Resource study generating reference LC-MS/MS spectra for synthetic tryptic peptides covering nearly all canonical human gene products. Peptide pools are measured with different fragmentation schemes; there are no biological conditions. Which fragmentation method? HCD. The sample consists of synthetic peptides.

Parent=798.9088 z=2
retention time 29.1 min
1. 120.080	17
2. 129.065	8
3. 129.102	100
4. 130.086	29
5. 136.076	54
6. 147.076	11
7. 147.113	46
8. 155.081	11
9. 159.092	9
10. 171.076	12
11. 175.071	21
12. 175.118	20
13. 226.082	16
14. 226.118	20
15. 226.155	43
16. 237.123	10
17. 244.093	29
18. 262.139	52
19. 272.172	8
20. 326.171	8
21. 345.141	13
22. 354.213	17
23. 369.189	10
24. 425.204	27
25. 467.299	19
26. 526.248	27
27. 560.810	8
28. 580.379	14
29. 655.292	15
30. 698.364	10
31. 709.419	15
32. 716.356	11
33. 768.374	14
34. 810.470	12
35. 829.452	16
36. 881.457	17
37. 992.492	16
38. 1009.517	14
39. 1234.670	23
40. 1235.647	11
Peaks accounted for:
y1-H2O	129.102
y1-NH3	130.086
Y immonium	136.076
a2	147.076
y1	147.113
b2	175.071
internal-PK	226.155
b3-H2O	244.093
y2	262.139
b4-H2O	345.141
internal-PKQ	354.213
y3	425.204
internal-PKQL	467.299
y4	526.248
internal-PKQLI	580.379
y5	655.292
internal-PKQLIE	709.419
b7	716.356
y6	768.374
b8	829.452
y7	881.457
y8-NH3	992.492
y8	1009.517
y10	1234.670
What it could be:
#1 SSSTPKQLIETYDK, almost certain
Calculated mass: 1595.8043 Da; Precursor error: -0.8 ppm; Intensity explained: 77%; Backbone bonds with an ion: 10 of 13; Observed mass: 1595.803 Da